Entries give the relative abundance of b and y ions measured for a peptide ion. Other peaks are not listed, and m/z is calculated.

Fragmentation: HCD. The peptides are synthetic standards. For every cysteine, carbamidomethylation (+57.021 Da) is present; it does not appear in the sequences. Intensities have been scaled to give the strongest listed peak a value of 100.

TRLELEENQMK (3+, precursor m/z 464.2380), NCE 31
147.113 100 y1
186.124 1 b3^2
250.645 11 b4^2
258.156 23 b2
278.153 15 y2
406.212 2 y3
500.283 82 b4
520.255 19 y4
613.367 44 b5
649.297 46 y5
742.409 21 b6
778.340 16 y6
871.452 5 b7
891.424 5 y7
1020.467 1 y8
1113.553 1 b9

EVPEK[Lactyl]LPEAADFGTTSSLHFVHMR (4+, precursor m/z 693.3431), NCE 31
175.119 42 y1
229.118 47 b2
306.159 23 y2
326.171 13 b3
328.169 16 b5^2
345.181 7 y5^2
384.711 3 b6^2
405.541 1 y10^3
413.711 12 y6^2
443.218 53 y3
470.253 4 y7^2
513.769 9 y8^2
533.277 2 b9^2
542.287 35 y4
557.285 6 y9^2
568.795 10 b10^2
607.809 31 y10^2
655.330 28 b5
658.332 33 y11^2
668.320 31 y18^3
686.843 100 y12^2
689.355 30 y5
760.377 58 y13^2
768.414 40 b6
776.718 5 b21^3
817.891 58 y14^2
822.404 5 b22^3
826.414 45 y6
829.401 55 b15^2
848.085 3 y22^3
853.409 29 y15^2
888.928 39 y16^2
939.498 9 y7
953.449 6 y17^2
994.509 6 b8
1001.976 52 y18^2
1026.530 13 y8
1058.518 7 y19^2
1065.546 12 b9
1113.562 31 y9
1136.583 17 b10
1158.576 1 y20^2
1164.573 4 b21^2
1214.610 5 y10
1315.658 5 y11
1372.679 16 y12
1519.747 10 y13
1556.748 2 b14
1705.812 1 y15

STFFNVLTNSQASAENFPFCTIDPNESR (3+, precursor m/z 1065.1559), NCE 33
175.119 3 y1
189.087 2 b2
262.151 11 y2
301.648 1 y5^2
336.155 4 b3
391.194 1 y3
483.224 2 b4
505.237 2 y4
546.243 1 y9^2
597.267 3 b5
602.289 100 y5
619.777 1 y10^2
668.304 7 y11^2
696.335 9 b6
717.316 19 y6
741.838 3 y12^2
809.419 2 b7
830.400 9 y7
910.467 1 b8
931.448 14 y8
1024.510 1 b9
1091.479 15 y9
1111.542 1 b10
1238.547 8 y10
1310.638 1 b12
1335.600 50 y11
1482.668 4 y12
1596.711 2 y13
1725.754 1 y14
1796.791 1 y15
1883.823 1 y16

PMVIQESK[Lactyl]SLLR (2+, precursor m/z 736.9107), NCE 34
175.119 92 y1
229.101 100 b2
288.203 11 y2
328.169 63 b3
441.253 7 b4
488.319 14 y4
775.467 41 y6
904.510 44 y7
1032.568 77 y8
1145.652 69 y9
1244.721 56 y10
1375.761 14 y11

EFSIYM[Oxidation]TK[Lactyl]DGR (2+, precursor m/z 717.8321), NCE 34
175.119 43 y1
232.140 58 y2
277.118 23 b2
347.167 20 y3
364.150 21 b3
398.187 10 y6^2
479.719 10 y7^2
547.283 20 y4
640.298 6 b5
648.331 64 y5
795.367 56 y6
958.430 100 y7
1071.514 16 y8
1158.546 43 y9

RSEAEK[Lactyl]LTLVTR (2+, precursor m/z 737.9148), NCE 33
175.119 100 y1
276.167 15 y2
373.183 24 b3
375.235 7 y3
387.193 12 b6^2
443.735 8 b7^2
444.220 5 b4
488.319 6 y4
494.259 17 b8^2
573.263 33 b5
589.367 10 y5
650.859 6 b11^2
702.451 16 y6
773.379 23 b6
886.463 19 b7
902.567 35 y7
987.511 42 b8
1031.609 8 y8
1100.595 49 b9
1102.647 38 y9
1199.663 31 b10
1231.689 15 y10
1300.711 37 b11
1318.721 60 y11